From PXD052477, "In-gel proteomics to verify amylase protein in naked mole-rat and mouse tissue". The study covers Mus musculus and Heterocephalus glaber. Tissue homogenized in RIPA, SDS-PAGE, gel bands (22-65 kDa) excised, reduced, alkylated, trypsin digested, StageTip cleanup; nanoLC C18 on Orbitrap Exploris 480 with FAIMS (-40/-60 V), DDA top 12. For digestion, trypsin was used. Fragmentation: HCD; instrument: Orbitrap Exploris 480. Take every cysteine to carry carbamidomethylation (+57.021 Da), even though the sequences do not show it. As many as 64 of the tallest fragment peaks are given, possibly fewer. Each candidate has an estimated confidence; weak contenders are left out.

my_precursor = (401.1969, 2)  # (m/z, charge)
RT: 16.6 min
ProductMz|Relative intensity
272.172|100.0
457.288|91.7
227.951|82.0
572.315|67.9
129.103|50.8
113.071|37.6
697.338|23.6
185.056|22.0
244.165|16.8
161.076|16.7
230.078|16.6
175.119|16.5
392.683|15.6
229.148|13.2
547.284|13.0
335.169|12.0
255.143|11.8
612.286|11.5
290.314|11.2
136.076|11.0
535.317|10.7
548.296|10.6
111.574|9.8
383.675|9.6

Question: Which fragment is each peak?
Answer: {"y_1 +R": 175.119, "y_2 +P": 272.172, "y_4 +GK": 457.288, "y_4(2+)": 229.148, "y_5 +D": 572.315, "b_2 +DN": 230.078, "y_2-NH3": 255.143, "y_6-NH3(2+)": 335.169, "prec-NH3(2+)": 392.683}

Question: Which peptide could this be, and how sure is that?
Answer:
#1 DNDGKPR | 95%

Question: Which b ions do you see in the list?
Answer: b2.